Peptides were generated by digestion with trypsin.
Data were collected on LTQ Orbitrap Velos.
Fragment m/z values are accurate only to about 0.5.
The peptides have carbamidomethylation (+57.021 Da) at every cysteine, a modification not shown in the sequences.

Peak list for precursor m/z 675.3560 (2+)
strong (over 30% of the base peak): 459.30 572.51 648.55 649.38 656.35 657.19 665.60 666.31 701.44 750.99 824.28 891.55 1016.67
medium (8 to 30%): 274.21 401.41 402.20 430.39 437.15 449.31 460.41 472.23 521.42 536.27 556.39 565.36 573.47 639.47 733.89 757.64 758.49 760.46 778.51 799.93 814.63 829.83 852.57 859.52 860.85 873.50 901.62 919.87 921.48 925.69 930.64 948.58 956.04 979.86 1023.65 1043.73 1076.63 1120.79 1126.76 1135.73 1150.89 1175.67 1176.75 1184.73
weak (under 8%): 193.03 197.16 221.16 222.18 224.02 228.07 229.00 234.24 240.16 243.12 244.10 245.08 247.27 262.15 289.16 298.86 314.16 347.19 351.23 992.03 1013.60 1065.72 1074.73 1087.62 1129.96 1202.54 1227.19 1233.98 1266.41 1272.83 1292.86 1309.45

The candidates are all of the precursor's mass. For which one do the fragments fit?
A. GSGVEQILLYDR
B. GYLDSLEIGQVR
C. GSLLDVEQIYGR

B. b and y ions with a match: 4 for A, 21 for B and 3 for C.

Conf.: almost certain
Fragment matches: 221.16 b2, 274.21 y2, 351.23 y6^2, 402.20 y3, 449.31 b4, 459.30 y4, 460.41 y4+i, 536.27 b5, 565.36 y10^2, 572.51 y5, 573.47 y5+i, 666.31 p-H2O^2, 701.44 y6, 760.46 b7-H2O, 778.51 b7, 814.63 y7, 873.50 b8-H2O, 891.55 b8, 901.62 y8, 948.58 b9, 1016.67 y9, 1076.63 b10, 1175.67 b11, 1176.75 b11+i, 1292.86 y11